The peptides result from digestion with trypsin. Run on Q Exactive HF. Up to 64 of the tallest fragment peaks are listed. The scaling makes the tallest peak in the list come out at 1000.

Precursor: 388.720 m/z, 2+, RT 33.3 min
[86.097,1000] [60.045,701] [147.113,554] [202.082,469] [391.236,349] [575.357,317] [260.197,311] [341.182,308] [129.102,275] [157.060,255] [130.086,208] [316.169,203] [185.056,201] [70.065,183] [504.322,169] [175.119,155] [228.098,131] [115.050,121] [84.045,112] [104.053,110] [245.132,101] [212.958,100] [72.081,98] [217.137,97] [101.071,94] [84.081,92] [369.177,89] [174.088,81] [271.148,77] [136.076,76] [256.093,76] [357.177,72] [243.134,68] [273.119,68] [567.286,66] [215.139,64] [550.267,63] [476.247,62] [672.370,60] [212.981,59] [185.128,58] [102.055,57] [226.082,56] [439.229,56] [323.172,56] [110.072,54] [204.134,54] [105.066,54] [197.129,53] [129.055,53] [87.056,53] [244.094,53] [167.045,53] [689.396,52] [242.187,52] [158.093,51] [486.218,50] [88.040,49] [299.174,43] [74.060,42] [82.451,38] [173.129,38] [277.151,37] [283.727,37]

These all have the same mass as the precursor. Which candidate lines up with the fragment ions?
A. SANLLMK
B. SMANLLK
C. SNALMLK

Option C, SNALMLK. How many b and y ions does each candidate match? 5 for A, 3 for B and 8 for C.

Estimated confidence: confident
Marked peaks:
60.05	a_1+
84.08	imm K-NH3
86.10	imm L/I
87.06	imm N
104.05	imm M
129.10	y_1-H2O+
130.09	y_1-NH3+
147.11	y_1+
174.09	a_2+
185.06	b_2-NH3+
185.13	internal AL
202.08	b_2+
217.14	internal LM-CO
242.19	y_2-H2O+
245.13	internal LM
256.09	b_3-NH3+
260.20	y_2+
273.12	b_3+
316.17	internal ALM
369.18	b_4-NH3+
391.24	y_3+
504.32	y_4+
575.36	y_5+
672.37	y_6-NH3+
689.40	y_6+